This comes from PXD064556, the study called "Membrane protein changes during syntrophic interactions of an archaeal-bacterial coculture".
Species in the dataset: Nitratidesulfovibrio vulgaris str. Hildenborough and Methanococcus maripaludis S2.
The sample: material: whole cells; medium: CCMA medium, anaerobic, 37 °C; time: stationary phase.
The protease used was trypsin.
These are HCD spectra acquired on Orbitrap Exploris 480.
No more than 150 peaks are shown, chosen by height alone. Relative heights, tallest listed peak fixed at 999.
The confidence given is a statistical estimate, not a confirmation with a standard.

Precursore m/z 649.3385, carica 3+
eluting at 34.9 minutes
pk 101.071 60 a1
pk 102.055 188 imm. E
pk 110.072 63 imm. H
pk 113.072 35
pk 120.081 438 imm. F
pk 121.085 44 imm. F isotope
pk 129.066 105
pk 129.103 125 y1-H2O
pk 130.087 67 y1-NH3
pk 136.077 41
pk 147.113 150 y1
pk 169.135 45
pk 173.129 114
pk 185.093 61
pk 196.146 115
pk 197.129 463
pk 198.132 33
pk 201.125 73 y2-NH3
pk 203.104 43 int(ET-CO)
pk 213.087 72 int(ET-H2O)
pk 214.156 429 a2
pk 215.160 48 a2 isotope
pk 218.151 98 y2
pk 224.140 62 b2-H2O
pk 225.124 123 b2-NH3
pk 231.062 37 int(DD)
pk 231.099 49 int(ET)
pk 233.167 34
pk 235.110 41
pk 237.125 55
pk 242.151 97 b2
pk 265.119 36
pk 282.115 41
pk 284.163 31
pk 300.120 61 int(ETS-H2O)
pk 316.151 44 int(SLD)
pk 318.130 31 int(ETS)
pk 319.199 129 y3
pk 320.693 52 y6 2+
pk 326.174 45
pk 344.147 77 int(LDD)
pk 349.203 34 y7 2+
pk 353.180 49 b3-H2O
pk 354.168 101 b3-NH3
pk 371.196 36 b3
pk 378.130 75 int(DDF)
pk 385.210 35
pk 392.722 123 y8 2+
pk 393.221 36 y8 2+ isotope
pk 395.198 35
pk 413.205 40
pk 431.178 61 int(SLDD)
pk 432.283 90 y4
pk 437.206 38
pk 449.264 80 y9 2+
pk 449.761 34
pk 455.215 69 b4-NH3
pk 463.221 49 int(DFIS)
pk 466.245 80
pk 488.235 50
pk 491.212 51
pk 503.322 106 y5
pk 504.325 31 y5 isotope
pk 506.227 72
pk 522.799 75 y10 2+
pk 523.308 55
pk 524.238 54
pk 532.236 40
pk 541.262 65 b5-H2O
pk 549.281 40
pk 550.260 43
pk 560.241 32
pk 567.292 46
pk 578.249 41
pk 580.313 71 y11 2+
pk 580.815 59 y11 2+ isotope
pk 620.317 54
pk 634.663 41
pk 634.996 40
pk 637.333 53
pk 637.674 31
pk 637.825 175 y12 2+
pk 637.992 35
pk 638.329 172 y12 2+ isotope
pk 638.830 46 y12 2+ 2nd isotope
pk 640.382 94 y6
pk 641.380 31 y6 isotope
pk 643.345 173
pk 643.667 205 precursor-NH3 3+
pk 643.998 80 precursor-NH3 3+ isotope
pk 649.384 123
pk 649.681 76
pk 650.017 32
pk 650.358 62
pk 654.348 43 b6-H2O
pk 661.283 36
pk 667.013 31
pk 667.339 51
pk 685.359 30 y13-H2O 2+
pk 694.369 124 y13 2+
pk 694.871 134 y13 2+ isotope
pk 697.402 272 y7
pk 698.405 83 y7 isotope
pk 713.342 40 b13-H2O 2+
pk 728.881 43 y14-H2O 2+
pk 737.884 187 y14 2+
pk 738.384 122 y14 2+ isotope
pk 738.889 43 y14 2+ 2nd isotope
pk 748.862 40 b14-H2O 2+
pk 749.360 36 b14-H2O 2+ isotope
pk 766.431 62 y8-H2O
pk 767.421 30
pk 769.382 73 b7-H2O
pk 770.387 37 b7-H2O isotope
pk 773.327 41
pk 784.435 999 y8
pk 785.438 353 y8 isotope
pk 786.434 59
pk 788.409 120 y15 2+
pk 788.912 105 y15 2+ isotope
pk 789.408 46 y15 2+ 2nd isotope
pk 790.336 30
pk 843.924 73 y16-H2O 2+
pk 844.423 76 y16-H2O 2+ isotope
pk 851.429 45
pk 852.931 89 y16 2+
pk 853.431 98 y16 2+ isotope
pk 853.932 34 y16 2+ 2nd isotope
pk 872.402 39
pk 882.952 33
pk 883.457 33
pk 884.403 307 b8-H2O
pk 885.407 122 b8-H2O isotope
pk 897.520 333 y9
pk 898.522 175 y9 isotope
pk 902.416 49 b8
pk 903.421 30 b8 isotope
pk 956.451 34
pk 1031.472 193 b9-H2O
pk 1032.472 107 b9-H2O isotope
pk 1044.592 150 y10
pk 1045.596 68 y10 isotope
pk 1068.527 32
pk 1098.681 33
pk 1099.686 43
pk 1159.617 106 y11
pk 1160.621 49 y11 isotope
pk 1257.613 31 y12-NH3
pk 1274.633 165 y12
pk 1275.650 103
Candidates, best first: {"QIETSLDDFISGHALTAK": "99%"}
Monoisotopic mass: 1944.9793 Da
Mass error: +7.4 ppm
Bond coverage: 16 of 17
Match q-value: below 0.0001
Source protein: Methyl-accepting chemotaxis protein (DVU_1869, Q72AX1)
Position in protein: 51-68
Species: Nitratidesulfovibrio vulgaris